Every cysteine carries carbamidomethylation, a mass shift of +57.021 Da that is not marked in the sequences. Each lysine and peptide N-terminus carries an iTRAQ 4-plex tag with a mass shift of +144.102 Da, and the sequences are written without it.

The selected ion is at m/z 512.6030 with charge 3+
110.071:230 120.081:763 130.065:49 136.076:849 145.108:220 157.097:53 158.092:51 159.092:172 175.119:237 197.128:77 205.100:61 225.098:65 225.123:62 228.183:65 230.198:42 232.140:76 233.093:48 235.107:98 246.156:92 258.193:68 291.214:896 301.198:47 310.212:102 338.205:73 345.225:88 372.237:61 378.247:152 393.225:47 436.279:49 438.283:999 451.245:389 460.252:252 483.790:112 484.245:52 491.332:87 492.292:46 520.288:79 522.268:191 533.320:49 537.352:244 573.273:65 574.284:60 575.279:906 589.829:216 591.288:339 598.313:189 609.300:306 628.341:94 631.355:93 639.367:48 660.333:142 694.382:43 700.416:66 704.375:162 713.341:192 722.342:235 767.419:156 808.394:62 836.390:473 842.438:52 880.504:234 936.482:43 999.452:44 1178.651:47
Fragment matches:
291.214 y1
438.283 y2
537.352 y3
700.416 y4
232.140 b1
345.225 b2
460.252 b3
575.279 b4
722.342 b5
836.390 b6
999.452 b7
808.394 a6
120.081 imm F
136.076 imm Y
145.108 whole tag
Putative peptide: SLDDFNYVFK, confident
PTMs: only the fixed ones | Monoisotopic mass: 1534.7911 Da | Share of listed intensity explained: 53% | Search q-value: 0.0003 | Observed mass: 1534.787 Da | Order not shown by the fragments: none

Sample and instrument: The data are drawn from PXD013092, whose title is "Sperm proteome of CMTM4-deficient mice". In terms of species, the sample is from Mus musculus. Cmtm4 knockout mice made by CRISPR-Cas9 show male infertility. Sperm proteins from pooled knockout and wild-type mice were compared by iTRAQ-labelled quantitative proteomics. Experimental condition: material: sperm; itraq mix: Cmtm4 knockout and wild type. Peptides were produced with trypsin as the protease. The spectra were recorded on Q Exactive.